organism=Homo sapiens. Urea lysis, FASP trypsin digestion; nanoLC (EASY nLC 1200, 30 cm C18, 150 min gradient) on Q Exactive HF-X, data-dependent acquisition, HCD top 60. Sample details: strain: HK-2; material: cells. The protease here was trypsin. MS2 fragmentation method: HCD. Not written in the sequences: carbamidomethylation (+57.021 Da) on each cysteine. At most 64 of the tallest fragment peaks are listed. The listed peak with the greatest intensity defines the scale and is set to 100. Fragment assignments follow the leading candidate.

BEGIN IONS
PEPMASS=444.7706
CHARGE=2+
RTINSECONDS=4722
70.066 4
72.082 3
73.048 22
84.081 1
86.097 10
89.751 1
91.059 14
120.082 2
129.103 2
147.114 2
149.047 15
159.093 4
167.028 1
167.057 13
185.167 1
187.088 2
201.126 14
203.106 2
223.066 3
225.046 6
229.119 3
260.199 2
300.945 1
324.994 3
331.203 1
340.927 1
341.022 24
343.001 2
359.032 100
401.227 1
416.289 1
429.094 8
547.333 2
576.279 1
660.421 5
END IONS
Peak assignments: 72.082 = V immonium | 84.081 = K-NH3 immonium | 86.097 = L/I immonium | 129.103 = y1-H2O | 147.114 = y1 | 201.126 = a2 | 229.119 = b2 | 260.199 = y2 | 416.289 = y4 | 547.333 = y5 | 660.421 = y6
What it could be:
* DILMGVLK (90%)
Theoretical neutral mass: 887.5150 Da | Explained intensity: 16% | Backbone bonds with an ion: 5 of 7 | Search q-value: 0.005 | Protein's organism: Homo sapiens | Order not shown by the fragments: D1-I2, G5-V6